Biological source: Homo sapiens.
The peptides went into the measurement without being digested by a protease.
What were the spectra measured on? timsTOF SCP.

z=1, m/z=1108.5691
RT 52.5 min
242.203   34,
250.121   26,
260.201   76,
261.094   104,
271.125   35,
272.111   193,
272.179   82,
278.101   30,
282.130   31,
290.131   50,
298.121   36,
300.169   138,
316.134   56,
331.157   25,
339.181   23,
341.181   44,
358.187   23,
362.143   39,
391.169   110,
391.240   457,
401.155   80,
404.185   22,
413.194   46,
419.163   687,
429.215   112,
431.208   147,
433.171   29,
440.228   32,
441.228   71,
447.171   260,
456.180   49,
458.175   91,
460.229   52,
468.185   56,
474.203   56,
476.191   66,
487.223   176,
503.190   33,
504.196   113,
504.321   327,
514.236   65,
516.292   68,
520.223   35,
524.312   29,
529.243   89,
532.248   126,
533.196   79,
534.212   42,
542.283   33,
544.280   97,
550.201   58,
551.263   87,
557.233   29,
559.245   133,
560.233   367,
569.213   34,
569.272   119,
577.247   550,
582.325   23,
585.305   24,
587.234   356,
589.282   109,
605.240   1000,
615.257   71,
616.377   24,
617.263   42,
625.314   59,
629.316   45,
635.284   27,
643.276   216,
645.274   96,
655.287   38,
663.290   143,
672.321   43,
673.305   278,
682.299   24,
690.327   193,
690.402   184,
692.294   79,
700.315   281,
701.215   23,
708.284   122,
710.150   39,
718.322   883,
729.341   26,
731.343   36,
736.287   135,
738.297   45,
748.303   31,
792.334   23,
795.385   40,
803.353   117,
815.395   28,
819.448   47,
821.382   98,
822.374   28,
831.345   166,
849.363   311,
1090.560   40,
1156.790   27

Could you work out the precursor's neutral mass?
The m/z less the proton mass (1.00728), all multiplied by 1, is 1107.562 Da.

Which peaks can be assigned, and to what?
y2 = 260.201 | internal ME = 261.094 | internal WI-CO = 272.179 | internal EW-H2O = 298.121 | internal WI = 300.169 | internal EW = 316.134 | internal TME = 362.143 | a4 = 391.169 | y3 = 391.240 | b4-H2O = 401.155 | b4 = 419.163 | internal EWI = 429.215 | internal WIM = 431.208 | internal MEW = 447.171 | y4 = 504.321 | a5 = 577.247 | b5-H2O = 587.234 | b5 = 605.240 | a6 = 690.327 | y5 = 690.402 | b6-H2O = 700.315 | b6 = 718.322 | y6 = 819.448 | b7-H2O = 831.345 | b7 = 849.363 | parent-H2O = 1090.560

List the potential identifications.
GTMEWIMIK (99%)

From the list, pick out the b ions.
b4, b5, b6 and b7.